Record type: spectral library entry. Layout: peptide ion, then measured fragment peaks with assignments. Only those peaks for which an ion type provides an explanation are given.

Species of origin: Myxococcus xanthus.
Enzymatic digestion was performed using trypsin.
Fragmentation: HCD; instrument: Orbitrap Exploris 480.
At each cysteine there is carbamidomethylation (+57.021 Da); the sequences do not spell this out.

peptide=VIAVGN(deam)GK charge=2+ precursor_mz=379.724
284.197 6 "b_3"
319.161 14 "y_3"
343.164 3 "int AVGN(deam)"
358.171 7 "y_4-H2O"
370.717 3 "precursor-H2O++"
376.183 39 "y_4"
475.250 20 "y_5"
546.288 100 "y_6"
659.377 21 "y_7"
Estimated probability: 95%

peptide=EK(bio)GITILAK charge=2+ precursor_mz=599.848
331.235 61 "y_3"
444.319 16 "y_4"
466.212 61 "b_2-H2O"
484.222 13 "b_2"
523.233 43 "b_3-H2O"
535.331 10 "y_8++"
545.366 45 "y_5"
590.843 100 "precursor-H2O++"
636.319 21 "b_4-H2O"
658.454 10 "y_6"
715.473 95 "y_7"
737.366 16 "b_5-H2O"
850.443 10 "b_6-H2O"
868.458 8 "b_6"
963.541 8 "b_7-H2O"
Estimated probability: 90%

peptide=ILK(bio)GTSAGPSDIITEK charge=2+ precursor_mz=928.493
258.145 5 "y_2-H2O"
276.156 8 "y_2"
377.203 40 "y_3"
412.202 10 "int K(bio)G"
468.263 6 "int LK(bio)"
490.287 18 "y_4"
495.240 5 "int K(bio)GT-H2O"
513.248 6 "int K(bio)GT"
563.340 4 "b_3-H2O"
581.348 91 "b_3"
603.371 12 "y_5"
627.314 5 "b_11++"
638.371 6 "b_4"
718.393 3 "y_6"
721.409 8 "b_5-H2O"
739.417 6 "b_5"
806.406 21 "y_14-H2O++"
808.439 4 "b_6-H2O"
815.412 62 "y_14++"
826.445 4 "b_6"
862.948 3 "y_15-H2O++"
863.451 4 "y_15-H2O++ M+1"
871.955 13 "y_15++"
879.475 7 "b_7-H2O"
897.486 10 "b_7"
902.483 18 "y_8"
919.492 22 "precursor-H2O++"
936.499 4 "b_8-H2O"
954.506 4 "b_8"
959.505 49 "y_9"
1030.542 21 "y_10"
1117.575 30 "y_11"
1200.601 3 "y_12-H2O"
1218.622 19 "y_12"
1253.629 7 "b_11"
1257.634 12 "y_13-H2O"
1275.645 100 "y_13"
1366.700 5 "b_12"
1461.768 3 "b_13-H2O"
1479.790 5 "b_13"
1629.821 8 "y_14"
Estimated probability: 90%

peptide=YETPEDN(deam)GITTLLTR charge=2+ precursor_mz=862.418
265.118 30 "a_2"
276.166 9 "y_2"
293.113 60 "b_2"
328.150 3 "int ETP"
342.130 13 "int PED"
373.205 4 "int GITT"
376.149 4 "b_3-H2O"
389.251 10 "y_3"
394.161 18 "b_3"
443.176 4 "int TPED"
457.156 11 "int PEDN(deam)"
502.335 7 "y_4"
514.178 3 "int PEDN(deam)G"
603.381 9 "y_5"
656.840 10 "y_12-H2O++"
665.846 100 "y_12++"
704.429 33 "y_6"
707.362 23 "y_13-H2O++"
716.368 53 "y_13++"
817.516 7 "y_7"
853.424 9 "precursor-H2O++"
874.534 29 "y_8"
989.564 22 "y_9"
1104.589 37 "y_10"
1233.629 20 "y_11"
1330.686 92 "y_12"
1431.737 16 "y_13"
Estimated probability: 99%